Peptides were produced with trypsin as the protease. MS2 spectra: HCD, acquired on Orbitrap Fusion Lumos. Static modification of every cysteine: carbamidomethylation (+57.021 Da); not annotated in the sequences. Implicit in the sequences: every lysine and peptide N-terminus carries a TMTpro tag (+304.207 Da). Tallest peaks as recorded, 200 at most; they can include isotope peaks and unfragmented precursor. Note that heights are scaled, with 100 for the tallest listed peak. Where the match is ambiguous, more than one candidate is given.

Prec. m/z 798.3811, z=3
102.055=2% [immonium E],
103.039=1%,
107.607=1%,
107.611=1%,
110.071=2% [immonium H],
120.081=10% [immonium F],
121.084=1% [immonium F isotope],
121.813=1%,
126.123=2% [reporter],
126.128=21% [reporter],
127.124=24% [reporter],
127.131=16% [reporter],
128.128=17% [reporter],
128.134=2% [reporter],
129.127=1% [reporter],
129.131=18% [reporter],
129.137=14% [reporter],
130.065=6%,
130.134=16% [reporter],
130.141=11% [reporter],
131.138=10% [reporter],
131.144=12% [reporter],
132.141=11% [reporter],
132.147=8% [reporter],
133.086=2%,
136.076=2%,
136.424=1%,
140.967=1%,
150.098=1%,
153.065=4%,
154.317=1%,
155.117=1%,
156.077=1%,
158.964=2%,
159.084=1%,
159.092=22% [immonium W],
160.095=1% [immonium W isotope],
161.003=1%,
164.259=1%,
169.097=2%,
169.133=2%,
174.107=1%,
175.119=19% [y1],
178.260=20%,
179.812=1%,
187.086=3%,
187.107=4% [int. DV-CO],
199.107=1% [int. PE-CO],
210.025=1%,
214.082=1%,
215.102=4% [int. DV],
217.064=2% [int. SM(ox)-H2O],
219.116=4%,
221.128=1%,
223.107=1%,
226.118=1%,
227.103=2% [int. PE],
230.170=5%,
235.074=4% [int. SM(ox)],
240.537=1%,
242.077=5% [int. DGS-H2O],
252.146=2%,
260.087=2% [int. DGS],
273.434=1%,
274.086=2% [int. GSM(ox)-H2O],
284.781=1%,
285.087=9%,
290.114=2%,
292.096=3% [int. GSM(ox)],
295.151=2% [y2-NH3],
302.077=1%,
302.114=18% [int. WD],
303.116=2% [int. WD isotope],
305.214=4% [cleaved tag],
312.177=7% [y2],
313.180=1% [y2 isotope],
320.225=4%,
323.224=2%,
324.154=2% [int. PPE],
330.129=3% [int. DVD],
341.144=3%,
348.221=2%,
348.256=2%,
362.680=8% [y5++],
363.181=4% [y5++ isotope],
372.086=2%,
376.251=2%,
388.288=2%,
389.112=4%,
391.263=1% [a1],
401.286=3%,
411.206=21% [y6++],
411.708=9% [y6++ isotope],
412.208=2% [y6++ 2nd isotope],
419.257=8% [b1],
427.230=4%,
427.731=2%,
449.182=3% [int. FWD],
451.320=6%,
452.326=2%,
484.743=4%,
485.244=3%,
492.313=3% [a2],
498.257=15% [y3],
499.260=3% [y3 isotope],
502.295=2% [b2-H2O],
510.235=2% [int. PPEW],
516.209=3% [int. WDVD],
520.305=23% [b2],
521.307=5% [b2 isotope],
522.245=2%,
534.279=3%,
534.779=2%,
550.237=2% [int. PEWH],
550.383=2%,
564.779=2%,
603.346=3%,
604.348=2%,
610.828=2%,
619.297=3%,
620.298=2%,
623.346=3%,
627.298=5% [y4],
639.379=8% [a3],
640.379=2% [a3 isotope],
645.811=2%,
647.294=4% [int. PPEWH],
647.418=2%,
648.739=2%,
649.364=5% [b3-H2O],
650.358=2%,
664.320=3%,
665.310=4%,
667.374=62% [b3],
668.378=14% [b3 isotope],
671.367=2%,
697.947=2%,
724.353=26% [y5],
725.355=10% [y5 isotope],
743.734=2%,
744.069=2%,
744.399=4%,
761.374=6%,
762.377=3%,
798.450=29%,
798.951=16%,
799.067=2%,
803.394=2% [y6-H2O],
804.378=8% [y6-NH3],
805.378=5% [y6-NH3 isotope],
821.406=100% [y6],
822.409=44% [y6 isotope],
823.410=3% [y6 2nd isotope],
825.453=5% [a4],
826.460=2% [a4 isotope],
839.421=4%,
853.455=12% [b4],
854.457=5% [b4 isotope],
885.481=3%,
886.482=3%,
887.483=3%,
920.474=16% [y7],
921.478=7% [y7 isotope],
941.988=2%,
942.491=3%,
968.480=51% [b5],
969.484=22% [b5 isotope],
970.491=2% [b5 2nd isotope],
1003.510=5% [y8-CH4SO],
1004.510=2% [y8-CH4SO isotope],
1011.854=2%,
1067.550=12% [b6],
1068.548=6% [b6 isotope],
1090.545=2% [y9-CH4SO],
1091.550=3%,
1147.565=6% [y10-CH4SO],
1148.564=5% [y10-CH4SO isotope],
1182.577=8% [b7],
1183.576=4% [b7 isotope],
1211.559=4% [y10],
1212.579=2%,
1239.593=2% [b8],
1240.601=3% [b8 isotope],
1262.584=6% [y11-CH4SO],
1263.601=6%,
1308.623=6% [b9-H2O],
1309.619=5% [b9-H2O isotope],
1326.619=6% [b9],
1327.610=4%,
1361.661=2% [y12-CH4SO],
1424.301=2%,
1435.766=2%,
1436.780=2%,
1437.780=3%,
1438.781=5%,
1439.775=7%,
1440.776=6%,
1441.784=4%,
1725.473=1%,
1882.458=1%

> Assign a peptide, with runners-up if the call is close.
NTFWDVDGSM(ox)VPPEWHR [0.99]